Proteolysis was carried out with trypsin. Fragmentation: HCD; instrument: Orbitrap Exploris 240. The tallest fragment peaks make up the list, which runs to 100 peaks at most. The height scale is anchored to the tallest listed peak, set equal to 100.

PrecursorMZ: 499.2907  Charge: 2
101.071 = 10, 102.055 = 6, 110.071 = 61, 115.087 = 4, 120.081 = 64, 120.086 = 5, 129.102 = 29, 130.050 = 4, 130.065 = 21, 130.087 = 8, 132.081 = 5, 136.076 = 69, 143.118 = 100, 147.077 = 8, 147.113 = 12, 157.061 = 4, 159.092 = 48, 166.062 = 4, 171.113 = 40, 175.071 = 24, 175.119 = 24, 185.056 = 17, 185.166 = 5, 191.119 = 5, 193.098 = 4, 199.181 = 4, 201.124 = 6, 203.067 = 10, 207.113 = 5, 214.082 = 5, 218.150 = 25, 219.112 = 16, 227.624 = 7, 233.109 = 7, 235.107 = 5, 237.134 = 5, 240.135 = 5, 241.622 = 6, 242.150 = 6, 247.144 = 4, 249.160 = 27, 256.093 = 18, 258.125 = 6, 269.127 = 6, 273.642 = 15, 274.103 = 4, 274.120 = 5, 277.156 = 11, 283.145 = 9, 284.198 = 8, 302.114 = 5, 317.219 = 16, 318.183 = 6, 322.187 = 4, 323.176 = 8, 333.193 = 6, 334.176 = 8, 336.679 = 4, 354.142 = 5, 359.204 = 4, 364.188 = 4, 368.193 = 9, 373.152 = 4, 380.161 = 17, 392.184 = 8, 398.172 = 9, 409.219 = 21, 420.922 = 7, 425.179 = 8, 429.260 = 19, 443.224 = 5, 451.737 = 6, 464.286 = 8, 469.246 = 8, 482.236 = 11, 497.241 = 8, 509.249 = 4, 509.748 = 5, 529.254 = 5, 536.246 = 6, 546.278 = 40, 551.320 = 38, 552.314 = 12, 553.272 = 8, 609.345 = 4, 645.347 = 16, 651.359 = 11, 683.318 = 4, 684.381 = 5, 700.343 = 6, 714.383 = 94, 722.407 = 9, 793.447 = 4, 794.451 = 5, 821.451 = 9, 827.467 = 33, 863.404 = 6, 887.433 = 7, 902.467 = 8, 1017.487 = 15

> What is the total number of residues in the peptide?
A total of 9 residues.

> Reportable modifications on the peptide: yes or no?
No, there is none to report.

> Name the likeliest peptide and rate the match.
GLIYSFVAK, 0.99

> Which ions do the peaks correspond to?
120.08,imm F
129.10,y(1)-H2O
130.09,y(1)-NH3
136.08,imm Y
143.12,a(2)
147.11,y(1)
171.11,b(2)
201.12,y(2)-NH3
218.15,y(2)
284.20,b(3)
317.22,y(3)
318.18,internal-FVA
334.18,internal-SFV
364.19,internal-IYS
380.16,internal-YSF-H2O
398.17,internal-YSF
464.29,y(4)
497.24,internal-YSFV
551.32,y(5)
714.38,y(6)
827.47,y(7)

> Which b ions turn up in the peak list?
b2 and b3.

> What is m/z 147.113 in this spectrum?
m/z 147.113 is assigned as y(1), that is, the last residue (K), charge 1+.